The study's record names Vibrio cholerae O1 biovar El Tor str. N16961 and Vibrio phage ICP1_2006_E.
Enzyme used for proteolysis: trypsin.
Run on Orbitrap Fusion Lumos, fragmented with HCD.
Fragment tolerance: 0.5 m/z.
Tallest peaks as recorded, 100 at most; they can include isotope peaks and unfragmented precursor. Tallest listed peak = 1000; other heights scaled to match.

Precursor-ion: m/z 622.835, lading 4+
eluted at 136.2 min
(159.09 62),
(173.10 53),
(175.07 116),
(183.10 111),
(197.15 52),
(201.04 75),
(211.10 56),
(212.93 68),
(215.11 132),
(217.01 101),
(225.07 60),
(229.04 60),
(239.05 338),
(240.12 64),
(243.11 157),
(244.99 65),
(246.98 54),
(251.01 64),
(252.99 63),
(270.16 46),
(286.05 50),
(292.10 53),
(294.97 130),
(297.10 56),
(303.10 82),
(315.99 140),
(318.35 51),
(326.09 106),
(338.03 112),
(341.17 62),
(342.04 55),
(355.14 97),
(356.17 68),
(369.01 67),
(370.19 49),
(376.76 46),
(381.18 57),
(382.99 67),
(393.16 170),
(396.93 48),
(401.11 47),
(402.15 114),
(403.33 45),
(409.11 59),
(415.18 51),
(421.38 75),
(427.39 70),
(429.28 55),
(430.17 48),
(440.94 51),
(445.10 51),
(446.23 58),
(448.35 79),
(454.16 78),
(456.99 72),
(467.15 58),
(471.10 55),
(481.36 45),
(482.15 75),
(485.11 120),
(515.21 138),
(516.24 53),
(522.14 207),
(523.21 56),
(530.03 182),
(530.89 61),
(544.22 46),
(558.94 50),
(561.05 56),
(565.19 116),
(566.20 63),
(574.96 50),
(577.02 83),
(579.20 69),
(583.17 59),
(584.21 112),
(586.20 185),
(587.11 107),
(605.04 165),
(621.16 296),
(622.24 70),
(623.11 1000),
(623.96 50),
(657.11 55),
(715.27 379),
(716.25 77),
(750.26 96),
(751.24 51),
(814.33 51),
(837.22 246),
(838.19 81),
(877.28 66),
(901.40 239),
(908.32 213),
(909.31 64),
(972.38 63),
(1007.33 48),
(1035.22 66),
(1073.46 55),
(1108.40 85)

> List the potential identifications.
1) EIIEVPFAPLDGVTVASEVEAFR: confident

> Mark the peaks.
[(175.07, "y1"), (215.11, "a2"), (243.11, "b2"), (393.16, "y3"), (467.15, "b4-H2O"), (485.11, "b4"), (522.14, "y4"), (523.21, "y4 isotope"), (584.21, "b5"), (750.26, "y6"), (751.24, "y6 isotope"), (837.22, "y7"), (838.19, "y7 isotope"), (908.32, "y8"), (909.31, "y8 isotope"), (1007.33, "y9"), (1108.40, "y10")]

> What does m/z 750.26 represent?
The ion at m/z 750.26 is y6, corresponding to the last 6 residues (EVEAFR), charge 1+.

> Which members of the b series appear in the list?
b2, b4 and b5.

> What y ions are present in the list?
y1, y3, y4, y6, y7, y8, y9 and y10.